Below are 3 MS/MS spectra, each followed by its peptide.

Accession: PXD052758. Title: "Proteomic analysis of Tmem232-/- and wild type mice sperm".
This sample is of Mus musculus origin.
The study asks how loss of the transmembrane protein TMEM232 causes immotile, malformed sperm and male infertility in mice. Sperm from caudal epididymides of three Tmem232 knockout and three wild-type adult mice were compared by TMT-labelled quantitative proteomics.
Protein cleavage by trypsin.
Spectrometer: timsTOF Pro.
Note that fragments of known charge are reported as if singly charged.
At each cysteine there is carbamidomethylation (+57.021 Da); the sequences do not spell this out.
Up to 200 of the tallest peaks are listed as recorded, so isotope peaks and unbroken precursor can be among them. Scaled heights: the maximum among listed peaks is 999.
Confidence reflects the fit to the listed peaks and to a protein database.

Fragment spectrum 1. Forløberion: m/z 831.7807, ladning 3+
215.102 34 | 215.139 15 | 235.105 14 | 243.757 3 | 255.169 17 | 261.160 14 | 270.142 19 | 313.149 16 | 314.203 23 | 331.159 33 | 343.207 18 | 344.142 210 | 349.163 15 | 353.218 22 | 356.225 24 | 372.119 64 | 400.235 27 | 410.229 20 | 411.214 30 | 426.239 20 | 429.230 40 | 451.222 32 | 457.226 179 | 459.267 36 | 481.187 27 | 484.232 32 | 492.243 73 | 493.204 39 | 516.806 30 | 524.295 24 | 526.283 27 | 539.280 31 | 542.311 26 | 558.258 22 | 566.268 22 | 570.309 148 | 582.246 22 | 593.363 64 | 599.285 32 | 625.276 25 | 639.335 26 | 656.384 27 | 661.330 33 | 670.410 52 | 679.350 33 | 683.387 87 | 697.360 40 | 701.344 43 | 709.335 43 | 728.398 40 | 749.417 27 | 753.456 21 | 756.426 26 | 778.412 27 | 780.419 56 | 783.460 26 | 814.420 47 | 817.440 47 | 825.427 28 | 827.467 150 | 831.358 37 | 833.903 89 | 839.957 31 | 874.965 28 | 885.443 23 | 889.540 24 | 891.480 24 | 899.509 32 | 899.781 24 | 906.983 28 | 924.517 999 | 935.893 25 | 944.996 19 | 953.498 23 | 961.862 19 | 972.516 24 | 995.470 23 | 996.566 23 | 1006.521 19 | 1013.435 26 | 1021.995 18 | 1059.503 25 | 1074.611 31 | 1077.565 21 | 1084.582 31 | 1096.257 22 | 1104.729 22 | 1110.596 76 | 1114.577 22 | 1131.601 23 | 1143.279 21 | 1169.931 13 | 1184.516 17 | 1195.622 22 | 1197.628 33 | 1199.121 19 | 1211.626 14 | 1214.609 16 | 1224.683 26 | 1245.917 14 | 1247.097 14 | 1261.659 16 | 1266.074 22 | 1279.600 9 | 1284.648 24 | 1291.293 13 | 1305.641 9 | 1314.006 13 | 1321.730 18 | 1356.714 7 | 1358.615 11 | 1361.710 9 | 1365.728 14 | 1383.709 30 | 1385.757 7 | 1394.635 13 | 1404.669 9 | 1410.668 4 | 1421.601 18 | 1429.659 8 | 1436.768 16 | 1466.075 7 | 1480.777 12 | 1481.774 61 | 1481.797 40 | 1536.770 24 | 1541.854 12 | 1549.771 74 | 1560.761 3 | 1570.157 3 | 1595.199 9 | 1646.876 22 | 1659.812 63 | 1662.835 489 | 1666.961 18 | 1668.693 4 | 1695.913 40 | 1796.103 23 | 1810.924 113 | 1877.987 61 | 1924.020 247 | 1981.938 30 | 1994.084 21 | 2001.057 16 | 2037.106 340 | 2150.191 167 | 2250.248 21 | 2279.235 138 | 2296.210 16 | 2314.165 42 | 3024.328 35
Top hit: DVEILLDSKPVSSWPAYFSIVK, 99%
Formula: C118H181N25O34; Error: -0.0 ppm; Backbone bonds with an ion: 16 of 21; Taxon: Mus musculus
Peak assignments: 924.517 y8; 2037.106 y18; 1924.020 y17; 344.142 b3; 457.226 b4; 2150.191 y19; 827.467 y7; 570.309 b5; 2279.235 y20; 1810.924 y16; 683.387 b6; 1110.596 b10; 593.363 y5; 780.419 b7-H2O; 1695.913 y15; 429.230 a4; 215.102 b2; 331.159 DSK internal; 1197.628 y10; 839.957 y15-NH3^2+; 1383.709 b13; 825.427 b15-NH3^2+; 756.426 y6; 1059.503 b19-NH3^2+; 1284.648 y11; 953.498 y17-H2O^2+; 1131.601 y20-NH3^2+; 885.443 b8; 313.149 DSK-H2O internal; 215.139 y4-NH3^2+; 1365.728 b13-H2O; 235.105 AY internal; 1480.777 y13

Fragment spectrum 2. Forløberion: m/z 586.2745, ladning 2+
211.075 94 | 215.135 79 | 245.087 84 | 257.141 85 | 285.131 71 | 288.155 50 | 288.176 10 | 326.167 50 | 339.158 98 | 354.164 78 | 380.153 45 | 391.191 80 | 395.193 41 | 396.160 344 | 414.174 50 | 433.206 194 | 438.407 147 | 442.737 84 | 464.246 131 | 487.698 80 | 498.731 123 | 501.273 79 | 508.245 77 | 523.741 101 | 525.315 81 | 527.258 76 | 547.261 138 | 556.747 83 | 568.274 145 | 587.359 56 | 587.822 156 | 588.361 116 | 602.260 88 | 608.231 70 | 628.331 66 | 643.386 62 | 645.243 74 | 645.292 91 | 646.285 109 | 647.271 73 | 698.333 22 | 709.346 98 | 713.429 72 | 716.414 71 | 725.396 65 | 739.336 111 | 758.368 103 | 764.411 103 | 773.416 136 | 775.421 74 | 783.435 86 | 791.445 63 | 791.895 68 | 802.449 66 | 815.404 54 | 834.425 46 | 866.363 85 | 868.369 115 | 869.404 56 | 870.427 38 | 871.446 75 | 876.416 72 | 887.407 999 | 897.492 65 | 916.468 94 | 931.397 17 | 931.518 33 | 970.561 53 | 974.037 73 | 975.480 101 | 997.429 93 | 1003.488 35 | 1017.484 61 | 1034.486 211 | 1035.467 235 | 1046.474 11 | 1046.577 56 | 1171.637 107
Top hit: HFEIPDEER, 99%
Formula: C51H74N14O18; Error: +3.3 ppm; Backbone bonds with an ion: 7 of 8; Taxon: Mus musculus
Peak assignments: 887.407 y7; 396.160 b3-H2O; 1034.486 y8; 433.206 y3; 868.369 b7; 739.336 b6; 758.368 y6; 997.429 b8; 645.292 y5; 257.141 a2; 527.258 b4; 285.131 b2; 869.404 y7-H2O; 414.174 b3; 326.167 IPD internal

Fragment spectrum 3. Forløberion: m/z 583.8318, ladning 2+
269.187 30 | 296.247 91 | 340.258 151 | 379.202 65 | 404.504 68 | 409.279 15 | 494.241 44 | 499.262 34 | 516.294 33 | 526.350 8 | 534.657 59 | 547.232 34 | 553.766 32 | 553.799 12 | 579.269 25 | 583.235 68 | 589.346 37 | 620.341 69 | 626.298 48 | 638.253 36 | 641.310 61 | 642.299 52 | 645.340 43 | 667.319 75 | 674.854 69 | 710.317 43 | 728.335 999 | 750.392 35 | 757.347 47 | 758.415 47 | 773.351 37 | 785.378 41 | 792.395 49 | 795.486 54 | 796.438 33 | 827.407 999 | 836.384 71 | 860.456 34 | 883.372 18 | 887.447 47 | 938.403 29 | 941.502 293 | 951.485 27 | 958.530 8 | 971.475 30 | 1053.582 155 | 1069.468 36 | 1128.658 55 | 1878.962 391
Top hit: LLLVSFDGFR, 99%
Formula: C56H87N13O14; Error: -0.4 ppm; Backbone bonds with an ion: 6 of 9
Peak assignments: 827.407 y7; 728.335 y6; 1053.582 y9; 340.258 b3; 379.202 y3; 641.310 y5; 494.241 y4; 710.317 y6-H2O